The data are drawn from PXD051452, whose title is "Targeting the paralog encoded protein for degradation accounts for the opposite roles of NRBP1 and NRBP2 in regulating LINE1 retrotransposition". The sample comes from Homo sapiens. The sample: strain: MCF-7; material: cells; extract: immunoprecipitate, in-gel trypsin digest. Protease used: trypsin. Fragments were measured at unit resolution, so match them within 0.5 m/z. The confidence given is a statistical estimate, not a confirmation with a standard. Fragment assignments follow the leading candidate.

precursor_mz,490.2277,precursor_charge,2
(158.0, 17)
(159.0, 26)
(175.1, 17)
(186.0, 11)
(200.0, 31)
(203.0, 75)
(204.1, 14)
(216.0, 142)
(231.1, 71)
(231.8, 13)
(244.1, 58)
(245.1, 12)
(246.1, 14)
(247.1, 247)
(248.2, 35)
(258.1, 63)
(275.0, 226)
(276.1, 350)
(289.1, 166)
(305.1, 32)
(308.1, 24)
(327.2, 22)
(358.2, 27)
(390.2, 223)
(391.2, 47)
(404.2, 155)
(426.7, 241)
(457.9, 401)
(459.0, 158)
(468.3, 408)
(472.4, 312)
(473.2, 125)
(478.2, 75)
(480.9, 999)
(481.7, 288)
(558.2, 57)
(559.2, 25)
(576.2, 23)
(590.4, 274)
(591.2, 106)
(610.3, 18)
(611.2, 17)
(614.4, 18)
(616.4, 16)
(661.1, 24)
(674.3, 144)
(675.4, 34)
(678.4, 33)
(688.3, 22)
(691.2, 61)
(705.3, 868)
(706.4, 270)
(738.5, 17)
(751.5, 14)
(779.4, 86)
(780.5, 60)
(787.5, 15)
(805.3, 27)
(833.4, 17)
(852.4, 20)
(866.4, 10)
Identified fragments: 175.1 y1+, 247.1 a2+, 258.1 b2-NH3+, 275.0 b2+, 289.1 y2+, 390.2 b3+, 391.2 b3+ isotope, 404.2 y3+, 426.7 y7++, 480.9 precursor-H2O++, 558.2 b5-H2O+, 559.2 b5-H2O+ isotope, 576.2 b5+, 590.4 y5+, 591.2 y5+ isotope, 688.3 y6-NH3+, 691.2 b6+, 705.3 y6+, 706.4 y6+ isotope, 805.3 b7+
Call: (+26)-TFDSVDNR
Assignment confidence: 80%
Alternatives: none of these 20%